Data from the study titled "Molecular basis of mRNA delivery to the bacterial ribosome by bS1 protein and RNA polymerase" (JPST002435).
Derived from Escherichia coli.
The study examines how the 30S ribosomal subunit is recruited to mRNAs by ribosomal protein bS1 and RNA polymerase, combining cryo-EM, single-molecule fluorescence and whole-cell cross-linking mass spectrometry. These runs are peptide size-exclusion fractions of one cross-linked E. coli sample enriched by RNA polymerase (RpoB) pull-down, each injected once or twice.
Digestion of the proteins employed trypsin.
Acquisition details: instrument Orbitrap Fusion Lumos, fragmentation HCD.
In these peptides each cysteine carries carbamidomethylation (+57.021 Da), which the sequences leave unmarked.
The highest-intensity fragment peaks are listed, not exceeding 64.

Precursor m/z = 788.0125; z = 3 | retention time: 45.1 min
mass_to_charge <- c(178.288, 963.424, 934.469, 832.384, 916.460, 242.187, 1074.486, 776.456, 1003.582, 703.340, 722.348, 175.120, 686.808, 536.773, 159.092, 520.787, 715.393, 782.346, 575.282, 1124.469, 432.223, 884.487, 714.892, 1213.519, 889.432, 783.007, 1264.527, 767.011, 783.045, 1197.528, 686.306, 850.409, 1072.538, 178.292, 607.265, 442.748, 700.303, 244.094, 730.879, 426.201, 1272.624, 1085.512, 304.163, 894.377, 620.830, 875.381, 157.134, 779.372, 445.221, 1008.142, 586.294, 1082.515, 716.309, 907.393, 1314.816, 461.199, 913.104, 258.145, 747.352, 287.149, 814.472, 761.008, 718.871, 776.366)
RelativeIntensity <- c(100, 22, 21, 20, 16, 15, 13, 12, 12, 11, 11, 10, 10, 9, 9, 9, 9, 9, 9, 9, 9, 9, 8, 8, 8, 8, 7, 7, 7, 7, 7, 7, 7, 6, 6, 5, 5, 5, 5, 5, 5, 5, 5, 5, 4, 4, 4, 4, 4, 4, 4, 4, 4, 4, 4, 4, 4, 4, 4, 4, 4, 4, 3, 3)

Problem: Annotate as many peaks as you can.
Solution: y1 +R 175.120; y2 +E 304.163; y3 +Q 432.223; y4 +E(+14.02) 575.282; y5 +Q 703.340; y6 +E 832.384; y7 +M 963.424; y9 +DW 1264.527; b8 779.372; b9 +A 850.409; b12 +TM(+15.99)D 1213.519; b12++ 607.265; b13++ +W 700.303; b16++ +MEQ 894.377; DGA internal 244.094; immonium W 159.092

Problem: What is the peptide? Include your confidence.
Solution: IGEVHDGAATM(+15.99)DWMEQE(+14.02)QER
Confidence: fairly high, 90%

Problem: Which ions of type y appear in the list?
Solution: y1, y2, y3, y4, y5, y6, y7 and y9.

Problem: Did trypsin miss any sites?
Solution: It has none.

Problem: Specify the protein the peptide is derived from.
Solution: Elongation factor G (fusA, P0A6N0), residues 40 to 59.